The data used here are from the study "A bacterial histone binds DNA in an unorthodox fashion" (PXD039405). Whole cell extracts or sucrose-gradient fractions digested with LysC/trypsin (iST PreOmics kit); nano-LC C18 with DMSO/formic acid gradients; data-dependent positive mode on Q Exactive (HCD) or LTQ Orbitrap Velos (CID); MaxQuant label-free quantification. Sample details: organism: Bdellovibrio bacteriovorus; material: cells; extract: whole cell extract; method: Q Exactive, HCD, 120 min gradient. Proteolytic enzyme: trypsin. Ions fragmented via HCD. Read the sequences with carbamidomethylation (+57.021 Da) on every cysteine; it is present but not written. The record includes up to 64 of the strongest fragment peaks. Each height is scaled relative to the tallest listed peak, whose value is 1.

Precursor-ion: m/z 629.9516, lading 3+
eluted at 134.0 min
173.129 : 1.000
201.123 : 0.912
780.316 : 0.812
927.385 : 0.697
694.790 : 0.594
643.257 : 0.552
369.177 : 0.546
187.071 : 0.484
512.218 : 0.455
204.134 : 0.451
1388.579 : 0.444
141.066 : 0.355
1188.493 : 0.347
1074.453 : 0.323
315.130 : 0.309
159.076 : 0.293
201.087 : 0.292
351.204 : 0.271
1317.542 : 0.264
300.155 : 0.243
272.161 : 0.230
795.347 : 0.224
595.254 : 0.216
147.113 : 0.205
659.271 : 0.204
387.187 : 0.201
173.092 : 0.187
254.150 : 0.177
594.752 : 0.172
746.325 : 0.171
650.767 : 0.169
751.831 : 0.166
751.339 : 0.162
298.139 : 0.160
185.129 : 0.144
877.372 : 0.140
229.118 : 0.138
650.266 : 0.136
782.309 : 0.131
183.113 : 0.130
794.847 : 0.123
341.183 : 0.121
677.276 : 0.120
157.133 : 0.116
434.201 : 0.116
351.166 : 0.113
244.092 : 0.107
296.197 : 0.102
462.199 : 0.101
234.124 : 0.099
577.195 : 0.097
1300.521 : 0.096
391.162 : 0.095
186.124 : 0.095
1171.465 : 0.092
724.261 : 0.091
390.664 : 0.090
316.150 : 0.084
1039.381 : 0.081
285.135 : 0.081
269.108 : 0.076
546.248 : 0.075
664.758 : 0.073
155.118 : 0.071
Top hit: unidentified